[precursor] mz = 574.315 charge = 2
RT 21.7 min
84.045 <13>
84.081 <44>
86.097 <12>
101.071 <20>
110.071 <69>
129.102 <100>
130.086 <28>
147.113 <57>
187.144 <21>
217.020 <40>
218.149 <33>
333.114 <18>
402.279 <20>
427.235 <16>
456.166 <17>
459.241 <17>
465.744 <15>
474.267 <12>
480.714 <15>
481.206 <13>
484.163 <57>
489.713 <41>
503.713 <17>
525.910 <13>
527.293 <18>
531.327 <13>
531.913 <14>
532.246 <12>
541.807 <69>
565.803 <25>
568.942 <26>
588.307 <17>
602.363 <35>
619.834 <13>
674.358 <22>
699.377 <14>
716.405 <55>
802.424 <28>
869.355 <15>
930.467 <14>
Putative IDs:
- LRQEFQQAK, very high
Elemental formula: C50H82N16O15; Intensity explained: 40%; Bond coverage: 5 of 8; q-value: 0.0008; Taxon: Mus musculus; Order taken from the database: L1-E4
Ion assignments: [(84.045, "Imm-E-H2O"), (84.081, "Imm-K-NH3"), (86.097, "Imm-L/I"), (101.071, "Imm-Q"), (129.102, "y1-H2O"), (130.086, "y1-NH3"), (147.113, "y1"), (218.149, "y2"), (465.744, "b7²⁺"), (474.267, "y4"), (527.293, "b4"), (565.803, "prec-NH3²⁺"), (674.358, "b5"), (802.424, "b6"), (930.467, "b7")]

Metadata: The sample material stems from Mus musculus. The sample: strain: NRAS-mutated mouse melanoma cells; material: cultured melanoma cells; medium: HAM F-12 with 10% fetal bovine serum; extract: anti-ARAF immunoprecipitation, on-bead tryptic digest. Protease: trypsin. Mass spectrometer Q Exactive HF-X, fragmentation HCD.